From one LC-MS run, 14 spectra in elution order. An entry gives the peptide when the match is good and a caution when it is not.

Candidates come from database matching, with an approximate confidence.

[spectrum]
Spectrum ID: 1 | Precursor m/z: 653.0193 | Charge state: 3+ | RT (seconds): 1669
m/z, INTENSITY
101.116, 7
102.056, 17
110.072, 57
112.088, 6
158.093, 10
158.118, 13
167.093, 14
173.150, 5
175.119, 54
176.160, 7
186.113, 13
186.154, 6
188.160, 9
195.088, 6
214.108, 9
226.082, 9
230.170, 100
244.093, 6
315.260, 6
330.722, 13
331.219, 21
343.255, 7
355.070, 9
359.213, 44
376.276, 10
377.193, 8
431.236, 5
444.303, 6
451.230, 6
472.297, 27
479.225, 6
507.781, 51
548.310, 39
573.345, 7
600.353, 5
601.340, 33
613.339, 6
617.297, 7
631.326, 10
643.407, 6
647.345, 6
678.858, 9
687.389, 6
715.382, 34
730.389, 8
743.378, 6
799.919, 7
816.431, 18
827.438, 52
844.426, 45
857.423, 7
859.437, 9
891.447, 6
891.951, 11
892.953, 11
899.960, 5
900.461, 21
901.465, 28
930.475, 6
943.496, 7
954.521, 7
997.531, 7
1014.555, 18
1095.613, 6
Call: (+229.16)-ELENEVE(-18.01)NEQK(+229.16)R, probability 45% or (+229.16)-ELENEVENE(-18.01)QK(+229.16)R, probability 45%
These differ only in where the modification sits.
Measured neutral mass: 1956.036 Da
Assigned peaks, assuming the first: y1 175.12; y3²⁺ 330.72; y6 1014.56; y6²⁺ 507.78; y9²⁺ 678.86; y10²⁺ 743.38; y11²⁺ 799.92; b1 359.21; b2 472.30; b3 601.34; b4 715.38; b5 844.43; b6 943.50; y1-NH3 158.09; y3-NH3 643.41; y6-NH3 997.53; y7-H2O 1095.61; y7-H2O²⁺ 548.31; a1 331.22; a2 444.30; a3 573.35; a4 687.39; a5 816.43; prec-NH3³⁺ 647.35; internal-E(-18.01)N 226.08; internal-EN 244.09; immonium E 102.06; immonium R-NH3 112.09; whole tag 230.17

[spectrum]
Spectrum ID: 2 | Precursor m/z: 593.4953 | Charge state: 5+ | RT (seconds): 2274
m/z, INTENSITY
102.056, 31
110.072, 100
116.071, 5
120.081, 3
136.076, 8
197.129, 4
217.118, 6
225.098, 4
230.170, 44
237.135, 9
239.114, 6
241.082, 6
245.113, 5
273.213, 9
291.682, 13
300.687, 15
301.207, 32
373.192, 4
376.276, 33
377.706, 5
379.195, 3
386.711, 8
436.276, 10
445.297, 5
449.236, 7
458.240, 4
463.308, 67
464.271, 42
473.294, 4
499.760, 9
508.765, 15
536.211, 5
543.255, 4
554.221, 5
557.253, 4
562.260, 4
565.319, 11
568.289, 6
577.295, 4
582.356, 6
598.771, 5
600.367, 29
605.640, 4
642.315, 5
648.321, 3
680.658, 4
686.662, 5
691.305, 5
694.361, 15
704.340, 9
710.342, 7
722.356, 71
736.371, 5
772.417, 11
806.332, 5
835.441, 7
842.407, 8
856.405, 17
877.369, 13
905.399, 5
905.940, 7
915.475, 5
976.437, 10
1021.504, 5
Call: (+229.16)-AYEEIADEERFEVHTE(+14.02)GDHSK(+229.16), probability 90%
Molecular formula: C123[13C]8H197N31[15N]2O45
Matched intensity: 86%
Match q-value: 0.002
Measured neutral mass: 2962.440 Da
Order not fixed by the main ion series: E8-E12, G17-D18
Assigned peaks: y1 376.28; y2 463.31; y3 600.37; y3²⁺ 300.69; y5 772.42; y5²⁺ 386.71; y6 915.48; y6²⁺ 458.24; y7²⁺ 508.77; y8²⁺ 577.30; y14³⁺ 648.32; y15³⁺ 686.66; y16³⁺ 710.34; b1 301.21; b2 464.27; b4 722.36; b5 835.44; b7 1021.50; b12²⁺ 856.41; b13²⁺ 905.94; y2-H2O 445.30; y3-H2O 582.36; y3-H2O²⁺ 291.68; y5-H2O²⁺ 377.71; y6-H2O²⁺ 449.24; y7-H2O²⁺ 499.76; y8-H2O²⁺ 568.29; b4-H2O 704.34; a1 273.21; a2 436.28; a3 565.32; a4 694.36; internal-TE(+14.02)-CO 217.12; internal-HS 225.10; internal-VH 237.14; internal-HT 239.11; internal-TE(+14.02) 245.11; internal-EERF 562.26; immonium E 102.06; immonium H 110.07; immonium F 120.08; immonium Y 136.08; whole tag 230.17

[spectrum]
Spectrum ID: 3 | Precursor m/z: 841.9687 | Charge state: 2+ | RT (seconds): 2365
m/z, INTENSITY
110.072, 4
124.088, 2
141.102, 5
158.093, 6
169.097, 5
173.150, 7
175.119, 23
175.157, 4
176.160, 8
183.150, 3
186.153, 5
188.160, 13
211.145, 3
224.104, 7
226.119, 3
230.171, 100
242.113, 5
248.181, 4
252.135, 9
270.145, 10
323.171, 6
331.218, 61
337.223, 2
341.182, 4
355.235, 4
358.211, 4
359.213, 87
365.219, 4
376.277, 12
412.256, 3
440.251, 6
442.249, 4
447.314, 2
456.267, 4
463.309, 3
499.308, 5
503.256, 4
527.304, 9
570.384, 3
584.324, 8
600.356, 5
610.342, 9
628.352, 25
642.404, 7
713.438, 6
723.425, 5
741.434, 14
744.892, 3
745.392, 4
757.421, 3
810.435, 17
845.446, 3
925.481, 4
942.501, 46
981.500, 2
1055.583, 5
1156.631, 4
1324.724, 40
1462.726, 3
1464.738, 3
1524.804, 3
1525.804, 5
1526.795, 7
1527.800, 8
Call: (+229.16)-EPATIPGSVVAQER, probability 99%
Molecular formula: C70[13C]4H124N19[15N]O24
Matched intensity: 75%
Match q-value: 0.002
Measured neutral mass: 1681.923 Da
Specificity: one end was not made by the enzyme
Order not fixed by the main ion series: G7-V10, A11-E13
Assigned peaks: y1 175.12; y4 503.26; y8 845.45; y9 942.50; y10 1055.58; y11 1156.63; y13 1324.72; b1 359.21; b2 456.27; b3 527.30; b4 628.35; b5 741.43; y1-NH3 158.09; y9-NH3 925.48; b4-H2O 610.34; b5-H2O 723.43; a1 331.22; a3 499.31; a4 600.36; a5 713.44; internal-PA-CO 141.10; internal-PA 169.10; internal-IP-CO 183.15; internal-IP 211.15; internal-PGS-H2O 224.10; internal-PGS 242.11; internal-PAT-H2O 252.14; internal-PAT 270.15; internal-PGSV 341.18; internal-PGSVV 440.25; whole tag 230.17

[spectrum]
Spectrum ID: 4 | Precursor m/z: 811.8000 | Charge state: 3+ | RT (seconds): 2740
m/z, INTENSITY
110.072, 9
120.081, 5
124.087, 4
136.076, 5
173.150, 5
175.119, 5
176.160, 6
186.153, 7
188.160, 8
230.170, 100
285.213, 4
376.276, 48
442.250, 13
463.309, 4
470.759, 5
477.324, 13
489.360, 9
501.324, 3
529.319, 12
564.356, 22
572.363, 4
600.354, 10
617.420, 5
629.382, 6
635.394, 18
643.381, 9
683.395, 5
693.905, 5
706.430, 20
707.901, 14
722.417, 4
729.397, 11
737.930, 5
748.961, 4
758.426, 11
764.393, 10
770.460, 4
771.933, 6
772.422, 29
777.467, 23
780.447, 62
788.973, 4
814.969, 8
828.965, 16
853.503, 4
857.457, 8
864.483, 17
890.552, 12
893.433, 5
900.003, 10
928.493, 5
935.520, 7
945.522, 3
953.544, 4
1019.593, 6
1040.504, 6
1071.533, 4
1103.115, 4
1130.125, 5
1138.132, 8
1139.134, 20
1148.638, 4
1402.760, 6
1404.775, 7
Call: (+229.16)-AK(+100.02)AEQAK(+229.16)EEIAAASTK(+229.16), probability 90%
Molecular formula: C97[13C]12H184N23[15N]3O35
Matched intensity: 59%
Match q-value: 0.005
Measured neutral mass: 2432.378 Da
Order not fixed by the main ion series: A1-K2
Assigned peaks: y1 376.28; y2 477.32; y3 564.36; y4 635.39; y5 706.43; y6 777.47; y7 890.55; y8 1019.59; y9 1148.64; y11²⁺ 788.97; b2 529.32; b3 600.35; b4 729.40; b5 857.46; b6 928.49; b7²⁺ 643.38; b8²⁺ 707.90; b9²⁺ 772.42; b10²⁺ 828.97; b11²⁺ 864.48; b12²⁺ 900.00; b13²⁺ 935.52; a2 501.32; a3 572.36; whole tag 230.17

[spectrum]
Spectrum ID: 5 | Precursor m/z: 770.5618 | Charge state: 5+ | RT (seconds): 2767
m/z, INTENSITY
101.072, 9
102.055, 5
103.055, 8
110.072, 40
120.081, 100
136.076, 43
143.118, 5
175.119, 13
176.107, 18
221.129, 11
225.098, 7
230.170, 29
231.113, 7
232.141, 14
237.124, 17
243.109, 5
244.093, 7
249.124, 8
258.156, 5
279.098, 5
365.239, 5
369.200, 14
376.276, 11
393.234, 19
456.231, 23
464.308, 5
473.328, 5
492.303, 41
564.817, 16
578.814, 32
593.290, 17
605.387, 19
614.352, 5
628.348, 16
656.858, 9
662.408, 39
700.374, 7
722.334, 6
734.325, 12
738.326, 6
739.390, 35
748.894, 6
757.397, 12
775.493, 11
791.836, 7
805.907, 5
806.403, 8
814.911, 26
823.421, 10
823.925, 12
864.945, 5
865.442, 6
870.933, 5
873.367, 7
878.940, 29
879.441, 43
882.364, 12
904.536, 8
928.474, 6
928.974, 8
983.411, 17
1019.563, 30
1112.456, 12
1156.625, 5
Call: (+229.16)-YVIGLEDHVGSNDQVFTYN(+0.98)GANLETC(+57.02)EHSHGR, probability 90%
Molecular formula: C162[13C]4H247N46[15N]O57S
Matched intensity: 82%
Measured neutral mass: 3847.773 Da
Order not fixed by the main ion series: F16-T17, G20-L23
Assigned peaks: y1 175.12; y2 232.14; y3 369.20; y4 456.23; y5 593.29; y6 722.33; y7 882.36; y8 983.41; y9 1112.46; y13²⁺ 734.33; y14²⁺ 791.84; y15²⁺ 873.37; b1 393.23; b2 492.30; b3 605.39; b4 662.41; b5 775.49; b6 904.54; b7 1019.56; b8 1156.63; b8²⁺ 578.81; b9²⁺ 628.35; b10²⁺ 656.86; b11²⁺ 700.37; b12²⁺ 757.40; b13²⁺ 814.91; b14²⁺ 878.94; b15²⁺ 928.47; b13-H2O²⁺ 805.91; b13-NH3²⁺ 806.40; a1 365.24; a2 464.31; internal-FT-CO 221.13; internal-HS 225.10; internal-FT-H2O 231.11; internal-GAN 243.11; internal-DQ 244.09; internal-FT 249.12; internal-YN(+0.98) 279.10; immonium Q 101.07; immonium E 102.06; immonium H 110.07; immonium F 120.08; immonium Y 136.08; whole tag 230.17; b14²⁺ 13C 879.44; b15²⁺ 13C 928.97

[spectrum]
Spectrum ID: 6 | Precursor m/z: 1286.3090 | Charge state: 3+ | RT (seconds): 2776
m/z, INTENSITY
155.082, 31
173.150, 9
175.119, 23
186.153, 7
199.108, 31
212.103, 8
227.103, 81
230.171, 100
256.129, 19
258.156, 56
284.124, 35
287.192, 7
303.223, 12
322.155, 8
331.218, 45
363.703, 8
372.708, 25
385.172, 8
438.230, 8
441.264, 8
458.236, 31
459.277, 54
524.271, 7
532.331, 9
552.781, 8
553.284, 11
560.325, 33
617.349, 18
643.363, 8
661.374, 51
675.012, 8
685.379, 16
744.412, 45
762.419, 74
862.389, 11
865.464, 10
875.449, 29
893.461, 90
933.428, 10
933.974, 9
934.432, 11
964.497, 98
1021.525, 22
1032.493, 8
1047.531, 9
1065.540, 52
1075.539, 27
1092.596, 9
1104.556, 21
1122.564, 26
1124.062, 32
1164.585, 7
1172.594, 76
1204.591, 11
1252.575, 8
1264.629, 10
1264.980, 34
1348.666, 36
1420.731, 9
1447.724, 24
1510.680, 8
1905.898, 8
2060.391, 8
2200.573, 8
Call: (+229.16)-TQTTTMATGPEVPPPWK(+229.16)QEGYVASSTEAEM(+15.99)R via the M+2 peak, probability 85%
Molecular formula: C161[13C]8H266N40[15N]2O56S2
Matched intensity: 80%
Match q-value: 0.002
Measured neutral mass: 3855.905 Da (M+2 peak)
Order not fixed by the main ion series: P10-E11, P13-E29
Assigned peaks: y1 175.12; y2 322.16; y19²⁺ 1204.59; b1 331.22; b2 459.28; b3 560.33; b4 661.37; b5 762.42; b6 893.46; b7 964.50; b8 1065.54; b9 1122.56; b11 1348.67; b12 1447.72; y2-CH4SO 258.16; y4-CH4SO 458.24; y8-CH4SO 862.39; y9-CH4SO 933.43; y10-CH4SO 1032.49; y12-CH4SO 1252.58; y19-CH4SO²⁺ 1172.59; b2-H2O 441.26; b4-H2O 643.36; b5-H2O 744.41; b6-H2O 875.45; b8-H2O 1047.53; b9-H2O 1104.56; b22-H2O²⁺ 1420.73; a1 303.22; a3 532.33; a6 865.46; internal-GP 155.08; internal-PE-CO 199.11; internal-PE 227.10; internal-TGP 256.13; internal-GPE 284.12; internal-TGPE 385.17; whole tag 230.17; y9-CH4SO 13C 934.43

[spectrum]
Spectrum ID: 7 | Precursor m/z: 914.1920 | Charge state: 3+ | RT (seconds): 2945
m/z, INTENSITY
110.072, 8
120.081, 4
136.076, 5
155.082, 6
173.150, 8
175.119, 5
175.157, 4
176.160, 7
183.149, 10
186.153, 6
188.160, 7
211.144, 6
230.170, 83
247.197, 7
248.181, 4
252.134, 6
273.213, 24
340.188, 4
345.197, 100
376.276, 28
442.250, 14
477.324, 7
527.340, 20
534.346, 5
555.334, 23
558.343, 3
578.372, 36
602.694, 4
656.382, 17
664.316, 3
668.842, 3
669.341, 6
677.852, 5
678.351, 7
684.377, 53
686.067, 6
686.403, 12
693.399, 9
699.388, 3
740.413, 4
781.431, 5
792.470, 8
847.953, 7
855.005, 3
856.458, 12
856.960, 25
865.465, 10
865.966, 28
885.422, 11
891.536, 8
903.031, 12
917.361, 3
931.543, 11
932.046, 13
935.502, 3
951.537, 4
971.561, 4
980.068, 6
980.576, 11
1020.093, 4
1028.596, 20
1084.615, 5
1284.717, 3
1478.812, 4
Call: (+229.16)-DPIEPPGPPTNFK(+229.16)VVDTTK(+229.16) via the M+1 peak, probability 99%
Molecular formula: C117[13C]12H206N25[15N]3O36
Matched intensity: 67%
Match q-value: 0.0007
Measured neutral mass: 2739.554 Da (M+1 peak)
Order not fixed by the main ion series: P8-K13
Assigned peaks: y1 376.28; y2 477.32; y3 578.37; y4 693.40; y5 792.47; y6 891.54; y12²⁺ 903.03; y13²⁺ 931.54; y14²⁺ 980.07; y15²⁺ 1028.60; b1 345.20; b2 442.25; b3 555.33; b4 684.38; b5 781.43; b7 935.50; y14-NH3²⁺ 971.56; a3 527.34; a4 656.38; internal-PG 155.08; internal-PI-CO 183.15; internal-PI 211.14; internal-PPG 252.13; internal-PIE 340.19; immonium F 120.08; whole tag 230.17; y13²⁺ 13C 932.05; y14²⁺ 13C 980.58

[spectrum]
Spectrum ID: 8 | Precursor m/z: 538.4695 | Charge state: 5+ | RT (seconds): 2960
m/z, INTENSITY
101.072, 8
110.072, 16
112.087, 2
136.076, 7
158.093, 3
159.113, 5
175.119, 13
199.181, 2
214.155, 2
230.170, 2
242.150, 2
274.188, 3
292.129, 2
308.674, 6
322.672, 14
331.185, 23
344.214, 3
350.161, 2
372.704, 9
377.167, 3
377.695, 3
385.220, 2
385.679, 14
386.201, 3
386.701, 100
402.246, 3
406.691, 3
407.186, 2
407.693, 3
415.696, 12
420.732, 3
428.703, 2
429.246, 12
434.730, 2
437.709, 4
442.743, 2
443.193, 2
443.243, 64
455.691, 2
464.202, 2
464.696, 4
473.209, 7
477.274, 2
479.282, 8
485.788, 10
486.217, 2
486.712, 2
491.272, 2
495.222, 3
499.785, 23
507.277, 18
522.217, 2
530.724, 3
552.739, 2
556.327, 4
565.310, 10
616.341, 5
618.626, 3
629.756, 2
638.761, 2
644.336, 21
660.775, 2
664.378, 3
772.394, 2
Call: (+229.16)-GGYHQLIIASVTDDDATVYQVR and a calcium ion in place of two protons (+37.947 Da), position not fixed by the fragments, probability 90%
Measured neutral mass: 2687.311 Da
Assigned peaks: y1 175.12; y2 274.19; y3 402.25; y4 565.31; y5 664.38; y8²⁺ 495.22; y9²⁺ 552.74; y11²⁺ 660.78; b2 344.21; b3 507.28; b4 644.34; b4²⁺ 322.67; b5 772.39; b5²⁺ 386.70; b6²⁺ 443.24; b7²⁺ 499.79; b8²⁺ 556.33; y1-NH3 158.09; y3-NH3 385.22; y8-H2O²⁺ 486.22; y8-NH3²⁺ 486.71; b5-H2O²⁺ 377.70; b6-NH3²⁺ 434.73; b7-NH3²⁺ 491.27; a3 479.28; a4 616.34; internal-QL-CO 214.16; internal-QL 242.15; internal-YQ 292.13; immonium Q 101.07; immonium H 110.07; immonium R-NH3 112.09; immonium Y 136.08; whole tag 230.17

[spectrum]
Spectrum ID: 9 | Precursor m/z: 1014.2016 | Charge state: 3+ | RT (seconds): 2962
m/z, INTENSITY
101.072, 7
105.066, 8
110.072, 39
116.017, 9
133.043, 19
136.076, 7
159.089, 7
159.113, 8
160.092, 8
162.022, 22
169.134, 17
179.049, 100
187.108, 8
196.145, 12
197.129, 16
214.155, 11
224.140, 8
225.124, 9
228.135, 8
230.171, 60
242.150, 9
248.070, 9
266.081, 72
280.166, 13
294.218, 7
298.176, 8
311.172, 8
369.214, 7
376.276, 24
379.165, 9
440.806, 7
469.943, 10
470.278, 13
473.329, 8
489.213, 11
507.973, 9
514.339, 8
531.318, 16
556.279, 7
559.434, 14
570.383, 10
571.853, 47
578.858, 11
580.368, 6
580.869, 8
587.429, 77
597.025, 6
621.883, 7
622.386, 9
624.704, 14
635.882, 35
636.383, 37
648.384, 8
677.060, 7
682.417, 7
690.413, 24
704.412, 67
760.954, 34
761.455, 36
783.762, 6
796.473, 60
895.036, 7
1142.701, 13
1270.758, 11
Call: (+229.16)-K(+229.16)PPVFDQHLAPVTASEGDSVQLSC(+57.02), probability 90%
Molecular formula: C128[13C]8H216N32[15N]2O42S
Matched intensity: 75%
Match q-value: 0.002
Measured neutral mass: 3039.583 Da
Specificity: one end was not made by the enzyme
Order not fixed by the main ion series: P2-V4, P11-Q21
Assigned peaks: y1 179.05; y2 266.08; y3 379.17; b1 587.43; b1²⁺ 294.22; b4²⁺ 440.81; b5²⁺ 514.34; b6 1142.70; b6²⁺ 571.85; b7 1270.76; b7²⁺ 635.88; b8²⁺ 704.41; b9²⁺ 760.95; b10²⁺ 796.47; y2-H2O 248.07; y4-H2O 489.21; a1 559.43; internal-SV-CO 159.11; internal-PV-CO 169.13; internal-SV 187.11; internal-PV 197.13; internal-QL-CO 214.16; internal-VQ 228.14; internal-QL 242.15; internal-PVT-H2O 280.17; internal-PVT 298.18; internal-APVT 369.21; internal-PPVFD 556.28; immonium Q 101.07; immonium H 110.07; immonium C(cam) 133.04; whole tag 230.17; b7²⁺ 13C 636.38; b9²⁺ 13C 761.46

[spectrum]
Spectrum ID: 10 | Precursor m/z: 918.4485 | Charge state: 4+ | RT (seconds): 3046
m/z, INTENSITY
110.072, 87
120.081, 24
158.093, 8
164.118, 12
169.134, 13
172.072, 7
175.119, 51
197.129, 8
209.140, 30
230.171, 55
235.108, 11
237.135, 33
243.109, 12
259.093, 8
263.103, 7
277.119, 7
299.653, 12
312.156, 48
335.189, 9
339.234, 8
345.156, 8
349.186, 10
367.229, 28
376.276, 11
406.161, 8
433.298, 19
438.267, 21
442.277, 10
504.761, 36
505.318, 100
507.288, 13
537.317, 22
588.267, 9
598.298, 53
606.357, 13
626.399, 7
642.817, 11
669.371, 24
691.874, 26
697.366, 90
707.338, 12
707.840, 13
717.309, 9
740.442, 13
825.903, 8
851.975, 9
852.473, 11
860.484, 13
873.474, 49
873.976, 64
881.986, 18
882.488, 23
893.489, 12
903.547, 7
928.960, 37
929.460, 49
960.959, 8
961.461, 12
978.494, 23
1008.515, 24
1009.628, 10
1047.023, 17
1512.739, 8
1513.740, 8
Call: (+229.16)-HAC(+57.02)VPVDFEEVHVSSNADEEDIRNAIM(+15.99)AIR via the M+2 peak, probability 90%
Molecular formula: C152[13C]4H247N44[15N]O53S2
Matched intensity: 66%
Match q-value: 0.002
Measured neutral mass: 3669.765 Da (M+2 peak)
Order not fixed by the main ion series: P5-V6, F8-E9, H12-V13, S14-D21, I22-I29
Assigned peaks: y1 175.12; y9²⁺ 537.32; y17²⁺ 960.96; b1 367.23; b2 438.27; b3 598.30; b3²⁺ 299.65; b4 697.37; b4²⁺ 349.19; b6 893.49; b7 1008.52; b7²⁺ 504.76; b9²⁺ 642.82; b10²⁺ 707.34; b11 1512.74; y1-NH3 158.09; y4-CH4SO 442.28; y6-CH4SO 626.40; y7-CH4SO 740.44; y9-CH4SO 1009.63; y9-CH4SO²⁺ 505.32; y17-CH4SO²⁺ 928.96; a1 339.23; a4 669.37; internal-PVD 312.16; internal-FEE 406.16; internal-PVDFE 588.27; internal-PVDFEE 717.31; immonium H 110.07; immonium F 120.08; whole tag 230.17; b10²⁺ 13C 707.84; y17-CH4SO²⁺ 13C 929.46; y17²⁺ 13C 961.46; b11 13C 1513.74

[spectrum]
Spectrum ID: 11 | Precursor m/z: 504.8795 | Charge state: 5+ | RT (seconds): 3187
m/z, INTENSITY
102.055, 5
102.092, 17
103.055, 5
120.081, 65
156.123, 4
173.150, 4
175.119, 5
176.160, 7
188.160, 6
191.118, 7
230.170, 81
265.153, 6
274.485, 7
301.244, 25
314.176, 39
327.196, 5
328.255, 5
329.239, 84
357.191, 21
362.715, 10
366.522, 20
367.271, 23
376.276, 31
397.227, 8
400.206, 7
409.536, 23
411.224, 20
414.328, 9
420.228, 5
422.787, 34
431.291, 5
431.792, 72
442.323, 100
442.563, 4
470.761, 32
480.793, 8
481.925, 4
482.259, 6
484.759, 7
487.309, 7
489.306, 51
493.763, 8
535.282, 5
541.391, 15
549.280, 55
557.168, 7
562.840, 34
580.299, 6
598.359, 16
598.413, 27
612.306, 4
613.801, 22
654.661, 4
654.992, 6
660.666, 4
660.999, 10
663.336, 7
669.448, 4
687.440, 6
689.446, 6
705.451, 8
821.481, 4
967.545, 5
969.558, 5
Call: (+229.16)-VLVGANFEEVAFDEK(+229.16)K(+229.16) plus a calcium ion in place of two protons (+37.947 Da), site not determined, probability 90%
Measured neutral mass: 2519.361 Da
Assigned peaks: y1 376.28; y2²⁺ 367.27; y3²⁺ 431.79; y4²⁺ 489.31; y5²⁺ 562.84; y6²⁺ 598.36; y13³⁺ 660.67; b1 329.24; b2 442.32; b3 541.39; b4 598.41; b5 669.45; y3-H2O²⁺ 422.79; y4-NH3²⁺ 480.79; a1 301.24; a2 414.33; internal-EK(+229.16) 487.31; immonium E 102.06; immonium F 120.08; whole tag 230.17

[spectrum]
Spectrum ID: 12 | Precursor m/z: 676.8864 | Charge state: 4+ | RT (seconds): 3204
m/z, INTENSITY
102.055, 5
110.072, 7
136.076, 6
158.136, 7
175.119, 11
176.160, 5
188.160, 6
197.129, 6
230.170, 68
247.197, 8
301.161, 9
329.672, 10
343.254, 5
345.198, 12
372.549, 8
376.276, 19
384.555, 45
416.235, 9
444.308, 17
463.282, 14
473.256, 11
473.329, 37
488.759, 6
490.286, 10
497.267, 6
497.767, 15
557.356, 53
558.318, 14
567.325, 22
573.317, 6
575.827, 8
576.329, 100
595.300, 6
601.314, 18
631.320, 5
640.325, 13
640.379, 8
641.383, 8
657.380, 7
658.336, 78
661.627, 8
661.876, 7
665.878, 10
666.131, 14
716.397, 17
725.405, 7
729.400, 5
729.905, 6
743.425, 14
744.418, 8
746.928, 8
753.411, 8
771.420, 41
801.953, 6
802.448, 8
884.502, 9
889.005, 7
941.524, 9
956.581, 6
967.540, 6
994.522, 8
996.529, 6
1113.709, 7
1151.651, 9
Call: (+229.16)-DAGQGLLTVQILDPEGK(+229.16)PK(+229.16) + a calcium ion in place of two protons (+37.947 Da) (site open), probability 90%
Measured neutral mass: 2703.516 Da
Assigned peaks: y1 376.28; y2 473.33; y4²⁺ 444.31; y6 1151.65; y6²⁺ 576.33; y6³⁺ 384.56; y9²⁺ 746.93; b1 345.20; b2 416.24; b3 473.26; b4 601.31; b5 658.34; b6 771.42; b7 884.50; y6-H2O²⁺ 567.33; y10-H2O²⁺ 801.95; y10-NH3²⁺ 802.45; b5-H2O 640.33; b6-H2O 753.41; a4 573.32; a6 743.43; whole tag 230.17

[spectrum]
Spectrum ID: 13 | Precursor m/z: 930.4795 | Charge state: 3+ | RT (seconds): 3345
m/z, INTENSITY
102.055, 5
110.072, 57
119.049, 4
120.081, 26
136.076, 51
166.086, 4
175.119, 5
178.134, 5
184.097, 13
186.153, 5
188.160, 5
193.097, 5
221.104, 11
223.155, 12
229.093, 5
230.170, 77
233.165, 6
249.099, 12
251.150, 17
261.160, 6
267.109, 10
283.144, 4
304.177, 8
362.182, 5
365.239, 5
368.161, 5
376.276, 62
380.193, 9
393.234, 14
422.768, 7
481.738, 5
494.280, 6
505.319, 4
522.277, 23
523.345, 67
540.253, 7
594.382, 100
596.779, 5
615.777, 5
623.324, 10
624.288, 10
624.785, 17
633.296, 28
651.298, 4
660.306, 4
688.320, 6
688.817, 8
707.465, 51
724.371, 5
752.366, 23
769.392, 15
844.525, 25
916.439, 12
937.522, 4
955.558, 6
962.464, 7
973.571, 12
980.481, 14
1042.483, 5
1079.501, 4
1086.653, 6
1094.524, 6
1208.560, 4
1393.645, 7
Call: (+229.16)-YETEK(+100.02)NNGAGYFLEHLAFK(+229.16), probability 90%
Molecular formula: C123[13C]8H191N27[15N]2O38
Matched intensity: 86%
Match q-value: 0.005
Measured neutral mass: 2788.417 Da
Order not fixed by the main ion series: A9-G10, Y11-F12
Assigned peaks: y1 376.28; y2 523.35; y3 594.38; y4 707.47; y5 844.53; y5²⁺ 422.77; y6 973.57; y7 1086.65; b1 393.23; b2 522.28; b3 623.32; b4 752.37; b5 980.48; b6 1094.52; b7 1208.56; b8²⁺ 633.30; b10 1393.65; y6-H2O 955.56; b5-H2O 962.46; b5-H2O²⁺ 481.74; b8-H2O²⁺ 624.29; b8-NH3²⁺ 624.79; b9-NH3²⁺ 660.31; b10-H2O²⁺ 688.32; b10-NH3²⁺ 688.82; a1 365.24; a2 494.28; a4 724.37; internal-HL-CO 223.16; internal-NN 229.09; internal-FL-CO 233.17; internal-EH-H2O 249.10; internal-HL 251.15; internal-FL 261.16; internal-EH 267.11; internal-LEH-H2O 362.18; internal-GYF 368.16; internal-LEH 380.19; immonium E 102.06; immonium H 110.07; immonium F 120.08; immonium Y 136.08; whole tag 230.17

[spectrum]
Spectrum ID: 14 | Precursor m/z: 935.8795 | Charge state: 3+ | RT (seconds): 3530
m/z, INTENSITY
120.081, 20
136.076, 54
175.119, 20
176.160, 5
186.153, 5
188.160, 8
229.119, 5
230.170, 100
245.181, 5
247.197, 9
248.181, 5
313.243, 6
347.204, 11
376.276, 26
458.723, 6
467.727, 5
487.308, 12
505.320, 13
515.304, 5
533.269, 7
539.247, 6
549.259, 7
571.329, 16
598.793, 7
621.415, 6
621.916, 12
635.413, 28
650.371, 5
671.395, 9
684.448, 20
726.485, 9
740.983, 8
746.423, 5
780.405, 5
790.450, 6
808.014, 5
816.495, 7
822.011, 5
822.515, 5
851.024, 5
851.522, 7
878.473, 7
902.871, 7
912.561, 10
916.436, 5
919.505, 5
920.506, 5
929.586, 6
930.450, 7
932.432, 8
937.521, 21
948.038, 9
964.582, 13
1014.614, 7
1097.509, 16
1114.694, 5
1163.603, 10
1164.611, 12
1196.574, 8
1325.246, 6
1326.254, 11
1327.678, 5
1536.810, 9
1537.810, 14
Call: (+229.16)-LIK(+100.02)VEK(+229.16)PLYGVEVFVGETAR, probability 30%
Measured neutral mass: 2804.617 Da
Assigned peaks: y1 175.12; y3 347.20; y5 533.27; y8 878.47; y11 1163.60; y14 1536.81; b3 684.45; b5 912.56; b6²⁺ 635.41; b9²⁺ 822.01; b12²⁺ 964.58; immonium F 120.08; immonium Y 136.08; whole tag 230.17; b9²⁺ 13C 822.52; y11 13C 1164.61; y14 13C 1537.81

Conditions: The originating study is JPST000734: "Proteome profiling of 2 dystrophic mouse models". Sample species: Mus musculus. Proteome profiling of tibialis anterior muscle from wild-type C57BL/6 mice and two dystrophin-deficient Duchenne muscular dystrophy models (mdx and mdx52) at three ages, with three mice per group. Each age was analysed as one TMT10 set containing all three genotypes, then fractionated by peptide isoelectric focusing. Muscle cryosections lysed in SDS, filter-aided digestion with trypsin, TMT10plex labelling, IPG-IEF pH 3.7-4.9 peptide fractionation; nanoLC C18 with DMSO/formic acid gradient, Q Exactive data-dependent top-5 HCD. Sample conditions: strain: C57BL/6 background; material: tibialis anterior muscle; health: mixed: healthy and Duchenne muscular dystrophy models; time: 16 weeks of age; multiplexed genotypes: wild type, mdx, mdx52 (3 mice each); fraction: IEF fraction 48. Protein cleavage by trypsin. Tandem mass spectra were obtained on Q Exactive by means of HCD fragmentation.